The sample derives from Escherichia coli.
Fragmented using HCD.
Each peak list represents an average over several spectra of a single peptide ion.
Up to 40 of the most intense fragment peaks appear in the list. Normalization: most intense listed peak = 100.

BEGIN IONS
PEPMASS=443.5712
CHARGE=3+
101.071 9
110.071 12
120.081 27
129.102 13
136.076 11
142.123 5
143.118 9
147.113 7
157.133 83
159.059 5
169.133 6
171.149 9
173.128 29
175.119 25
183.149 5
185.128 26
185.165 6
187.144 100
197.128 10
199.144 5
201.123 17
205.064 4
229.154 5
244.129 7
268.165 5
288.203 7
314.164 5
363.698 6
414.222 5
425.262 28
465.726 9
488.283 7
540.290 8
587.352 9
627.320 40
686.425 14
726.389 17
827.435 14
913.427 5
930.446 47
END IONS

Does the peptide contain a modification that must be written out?
Nope.

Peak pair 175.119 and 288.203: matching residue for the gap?
Taking the difference yields 113.084, in agreement with leucine or isoleucine (L/I), residue mass 113.084.

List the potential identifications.
ALTICTVSDHIR - 99%

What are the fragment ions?
110.071: imm. H
157.133: a2
173.128: TV-CO internal
175.119: y1
185.128: b2
201.123: TV internal
205.064: CT internal
268.165: b3-H2O
288.203: y2
314.164: y5^2
363.698: y6^2
414.222: y7^2
425.262: y3
465.726: y8^2
540.290: y4
627.320: y5
726.389: y6
827.435: y7
913.427: y8-NH3
930.446: y8

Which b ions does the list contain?
b2.

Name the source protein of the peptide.
Purine nucleoside phosphorylase DeoD-type (deoD, P0ABP8), residues 197 to 208.